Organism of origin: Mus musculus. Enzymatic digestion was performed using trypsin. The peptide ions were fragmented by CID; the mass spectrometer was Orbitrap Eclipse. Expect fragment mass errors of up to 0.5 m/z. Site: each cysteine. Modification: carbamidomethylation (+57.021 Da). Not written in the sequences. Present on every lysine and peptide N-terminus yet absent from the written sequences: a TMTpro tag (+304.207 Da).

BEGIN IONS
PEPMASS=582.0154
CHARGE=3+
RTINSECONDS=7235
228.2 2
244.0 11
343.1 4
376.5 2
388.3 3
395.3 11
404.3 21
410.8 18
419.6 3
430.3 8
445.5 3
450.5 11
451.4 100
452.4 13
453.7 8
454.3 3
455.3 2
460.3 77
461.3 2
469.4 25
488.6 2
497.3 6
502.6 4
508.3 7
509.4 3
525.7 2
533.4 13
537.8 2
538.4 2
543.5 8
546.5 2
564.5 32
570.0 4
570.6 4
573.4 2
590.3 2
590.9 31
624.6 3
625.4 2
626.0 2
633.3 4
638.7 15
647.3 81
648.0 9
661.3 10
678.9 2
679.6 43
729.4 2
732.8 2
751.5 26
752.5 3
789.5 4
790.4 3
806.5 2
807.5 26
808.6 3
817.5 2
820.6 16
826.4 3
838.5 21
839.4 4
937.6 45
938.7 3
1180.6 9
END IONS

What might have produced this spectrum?
FWLSVQDLK [secure]

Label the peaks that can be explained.
y4-H2O 2+ = 395.3; y4 2+ = 404.3; b4-H2O 2+ = 410.8; y1 = 451.4; y5 2+ = 453.7; b5-H2O 2+ = 460.3; b5 2+ = 469.4; y6 2+ = 497.3; b6 2+ = 533.4; y2 = 564.5; b7 2+ = 590.9; b8 2+ or y8 2+ = 647.3; y3-H2O = 661.3; y3 = 679.6; b3 = 751.5; b3 M+1 = 752.5; y4 = 807.5; y4 M+1 = 808.6; b4-H2O = 820.6; b4 = 838.5; b4 M+1 = 839.4; b5 = 937.6; b5 M+1 = 938.7; b7 = 1180.6

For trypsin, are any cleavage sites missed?
No missed sites.

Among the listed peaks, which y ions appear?
y1, y2, y3, y4, y5 and y6.